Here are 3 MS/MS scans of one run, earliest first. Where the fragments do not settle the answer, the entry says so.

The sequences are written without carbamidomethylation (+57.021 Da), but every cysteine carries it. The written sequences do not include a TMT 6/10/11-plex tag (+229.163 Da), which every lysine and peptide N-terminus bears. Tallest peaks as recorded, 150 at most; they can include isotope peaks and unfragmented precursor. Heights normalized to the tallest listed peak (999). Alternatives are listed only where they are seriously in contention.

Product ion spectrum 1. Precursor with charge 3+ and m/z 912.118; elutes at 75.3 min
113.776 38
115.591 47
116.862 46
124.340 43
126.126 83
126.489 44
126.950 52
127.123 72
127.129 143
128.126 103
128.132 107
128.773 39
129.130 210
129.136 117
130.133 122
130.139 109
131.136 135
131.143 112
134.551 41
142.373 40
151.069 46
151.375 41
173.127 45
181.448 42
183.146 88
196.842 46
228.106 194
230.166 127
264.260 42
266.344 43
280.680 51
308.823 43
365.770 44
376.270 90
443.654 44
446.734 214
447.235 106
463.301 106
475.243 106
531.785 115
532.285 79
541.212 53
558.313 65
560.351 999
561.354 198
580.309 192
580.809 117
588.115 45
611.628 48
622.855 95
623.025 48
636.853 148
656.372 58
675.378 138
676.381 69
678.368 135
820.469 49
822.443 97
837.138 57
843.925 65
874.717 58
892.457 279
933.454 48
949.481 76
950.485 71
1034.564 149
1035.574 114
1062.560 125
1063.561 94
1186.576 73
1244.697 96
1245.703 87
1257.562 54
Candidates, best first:
  YREVN(+0.98)GLPIM(+15.99)ESNYFDPSK, confident, 98%
Backbone bonds with an ion: 12 of 18
Fragment ions: y1 at 376.270, y2 at 463.301, y3 at 560.351, y3^2 at 280.680, y4 at 675.378, y5 at 822.443, y8 at 1186.576, b3 at 678.368, b5 at 892.457, b5^2 at 446.734, b6 at 949.481, b6^2 at 475.243, b7 at 1062.560, b7^2 at 531.785, b8^2 at 580.309, b9^2 at 636.853, a7 at 1034.564, whole tag at 230.166, reporter ion at 126.126, reporter ion at 127.123, reporter ion at 127.129, reporter ion at 128.126, reporter ion at 128.132, reporter ion at 129.130, reporter ion at 129.136, reporter ion at 130.133, reporter ion at 130.139, reporter ion at 131.136, reporter ion at 131.143, b5^2 isotope at 447.235, b7^2 isotope at 532.285, y3 isotope at 561.354, b8^2 isotope at 580.809, y4 isotope at 676.381, b6 isotope at 950.485, a7 isotope at 1035.574, b7 isotope at 1063.561

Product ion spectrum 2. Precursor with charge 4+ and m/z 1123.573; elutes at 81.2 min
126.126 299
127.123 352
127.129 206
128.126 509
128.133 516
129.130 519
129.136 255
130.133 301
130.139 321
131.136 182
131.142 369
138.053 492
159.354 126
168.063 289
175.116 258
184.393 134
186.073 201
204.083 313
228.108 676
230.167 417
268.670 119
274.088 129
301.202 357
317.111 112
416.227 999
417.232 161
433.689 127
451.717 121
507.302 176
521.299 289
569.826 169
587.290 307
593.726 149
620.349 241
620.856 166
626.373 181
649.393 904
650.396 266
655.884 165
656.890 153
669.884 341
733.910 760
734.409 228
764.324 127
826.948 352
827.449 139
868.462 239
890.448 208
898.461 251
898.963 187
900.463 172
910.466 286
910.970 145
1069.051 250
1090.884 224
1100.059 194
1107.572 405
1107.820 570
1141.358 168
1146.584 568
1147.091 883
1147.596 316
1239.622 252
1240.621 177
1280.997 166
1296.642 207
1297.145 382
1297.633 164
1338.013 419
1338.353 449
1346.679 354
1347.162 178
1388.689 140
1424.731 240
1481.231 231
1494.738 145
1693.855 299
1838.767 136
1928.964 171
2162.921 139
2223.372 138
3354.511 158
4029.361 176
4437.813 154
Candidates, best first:
  AN(+0.98)GNPKPTVQWM(+15.99)VNGEPLQSAPPNPNREVAGDTIIFR with an M+1 precursor, leaning, 80%
  AN(+0.98)GNPKPTVQWM(+15.99)VN(+0.98)GEPLQSAPPNPNREVAGDTIIFR, doubtful, 10%
Fragment ions (first sequence): y1 at 175.116, y5 at 649.393, y16^2 at 898.461, y21^2 at 1146.584, y23^2 at 1239.622, y24^2 at 1296.642, b1 at 301.202, b2 at 416.227, b4 at 587.290, b6^2 at 521.299, b7^2 at 569.826, b8^2 at 620.349, b9^2 at 669.884, b10^2 at 733.910, b11^2 at 826.948, b12^2 at 900.463, b16^2 at 1100.059, internal-GNPK at 626.373, whole tag at 230.167, reporter ion at 126.126, reporter ion at 127.123, reporter ion at 127.129, reporter ion at 128.126, reporter ion at 128.133, reporter ion at 129.130, reporter ion at 129.136, reporter ion at 130.133, reporter ion at 130.139, reporter ion at 131.136, reporter ion at 131.142, b2 isotope at 417.232, b8^2 isotope at 620.856, y5 isotope at 650.396, b10^2 isotope at 734.409, b11^2 isotope at 827.449, y16^2 isotope at 898.963, y21^2 isotope at 1147.091, y21^2 2nd isotope at 1147.596, y24^2 isotope at 1297.145

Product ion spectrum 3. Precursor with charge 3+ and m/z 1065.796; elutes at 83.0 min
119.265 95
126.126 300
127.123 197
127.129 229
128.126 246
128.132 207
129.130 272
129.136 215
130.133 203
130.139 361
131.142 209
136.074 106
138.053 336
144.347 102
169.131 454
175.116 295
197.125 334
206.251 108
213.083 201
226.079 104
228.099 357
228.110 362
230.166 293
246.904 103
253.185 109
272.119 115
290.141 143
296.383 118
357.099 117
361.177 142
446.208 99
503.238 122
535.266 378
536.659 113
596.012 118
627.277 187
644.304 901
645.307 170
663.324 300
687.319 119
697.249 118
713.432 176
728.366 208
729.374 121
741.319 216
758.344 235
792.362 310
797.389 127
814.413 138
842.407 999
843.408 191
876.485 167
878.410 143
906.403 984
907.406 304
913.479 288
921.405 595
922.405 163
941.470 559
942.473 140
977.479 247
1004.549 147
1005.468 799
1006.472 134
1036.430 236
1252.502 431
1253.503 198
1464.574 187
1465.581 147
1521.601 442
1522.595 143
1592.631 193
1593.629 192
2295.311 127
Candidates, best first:
  M(+15.99)SAQENVPVMN(+0.98)GVAGPDSEDYNPWADR, fairly confident, 90%
Backbone bonds with an ion: 16 of 26
Fragment ions: y1 at 175.116, y2 at 290.141, y3 at 361.177, y5 at 644.304, y6 at 758.344, y7 at 921.405, y8 at 1036.430, y10 at 1252.502, y12 at 1464.574, y13 at 1521.601, y14 at 1592.631, b3 at 535.266, b4 at 663.324, b5 at 792.362, b6 at 906.403, b7 at 1005.468, y5-NH3 at 627.277, y6-NH3 at 741.319, b5-CH4SO at 728.366, b6-CH4SO at 842.407, b7-CH4SO at 941.470, a6 at 878.410, a7 at 977.479, internal-VP-CO at 169.131, internal-VP at 197.125, internal-PD at 213.083, internal-N(+0.98)GV at 272.119, immonium Y at 136.074, whole tag at 230.166, reporter ion at 126.126, reporter ion at 127.123, reporter ion at 127.129, reporter ion at 128.126, reporter ion at 128.132, reporter ion at 129.130, reporter ion at 129.136, reporter ion at 130.133, reporter ion at 130.139, reporter ion at 131.142, y5 isotope at 645.307, b5-CH4SO isotope at 729.374, b6-CH4SO isotope at 843.408, b6 isotope at 907.406, y7 isotope at 922.405, b7-CH4SO isotope at 942.473, b7 isotope at 1006.472, y10 isotope at 1253.503, y12 isotope at 1465.581, y13 isotope at 1522.595, y14 isotope at 1593.629

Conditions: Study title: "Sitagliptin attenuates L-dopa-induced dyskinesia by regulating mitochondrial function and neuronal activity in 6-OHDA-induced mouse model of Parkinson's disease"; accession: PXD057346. The biological material was derived from Mus musculus. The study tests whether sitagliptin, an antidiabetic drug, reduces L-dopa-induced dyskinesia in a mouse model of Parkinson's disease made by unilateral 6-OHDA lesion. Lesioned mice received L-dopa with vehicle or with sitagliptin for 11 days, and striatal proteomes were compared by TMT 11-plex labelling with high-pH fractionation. Recorded for this sample: run type: fraction series; material: striatum; mixed conditions: vehicle + L-dopa and sitagliptin + L-dopa; fraction: fraction 03. For digestion, trypsin was used. Mass spectrometer: Orbitrap Exploris 240. Fragmentation method: HCD.